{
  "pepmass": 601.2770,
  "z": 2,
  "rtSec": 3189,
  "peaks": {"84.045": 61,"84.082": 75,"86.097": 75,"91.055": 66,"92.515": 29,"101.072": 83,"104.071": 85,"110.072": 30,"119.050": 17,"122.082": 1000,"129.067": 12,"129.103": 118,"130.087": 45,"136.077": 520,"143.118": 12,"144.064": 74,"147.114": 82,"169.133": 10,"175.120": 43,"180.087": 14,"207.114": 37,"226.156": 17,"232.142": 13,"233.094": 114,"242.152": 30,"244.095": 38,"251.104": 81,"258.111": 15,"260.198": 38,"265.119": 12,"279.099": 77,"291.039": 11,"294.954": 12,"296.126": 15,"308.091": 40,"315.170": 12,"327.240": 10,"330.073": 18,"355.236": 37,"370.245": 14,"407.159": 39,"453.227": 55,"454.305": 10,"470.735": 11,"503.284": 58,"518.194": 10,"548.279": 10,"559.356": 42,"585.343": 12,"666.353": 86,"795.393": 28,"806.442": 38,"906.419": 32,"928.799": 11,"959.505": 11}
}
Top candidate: EYNEYENIK
Reliability: 99%
Next best: none in contention
Modified residues: none; Chemical formula: C53H76N12O20; Precursor mass error: +8.0 ppm; Matched intensity: 35%; Cleavages seen: 5 of 8; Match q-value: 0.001; Protein: IKAROS family zinc finger 3 (IKZF3, G1SF94); Location: 92-100; Neutral mass: 1200.539 Da; Order taken from the database: E1-N3, E6-N7
Peak annotations:
imm E-18	84.045
imm K-17	84.082
imm L/I	86.097
y1-18	129.103
y1-17	130.087
imm Y	136.077
y1	147.114
y2	260.198
a2	265.119
b3	407.159
y4	503.284
b4-18	518.194
y5	666.353
y6	795.393

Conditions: The study covers Ixodes scapularis and Oryctolagus cuniculus. The study identifies proteins forming the inner core layer of Ixodes scapularis attachment cement, aiming to find targets whose disruption would prevent tick feeding. Cement was isolated by laser-capture microdissection from cryosections of rabbit skin biopsies at sites where adult female ticks had been attached for 6 h or 24 h, and proteins were identified by LC-MS/MS, with unfed tick mouthparts used for comparison. Recorded for this sample: extract: urea protein extract, trypsin digest. The protein sample was treated with trypsin for digestion. Recorded on Q Exactive HF.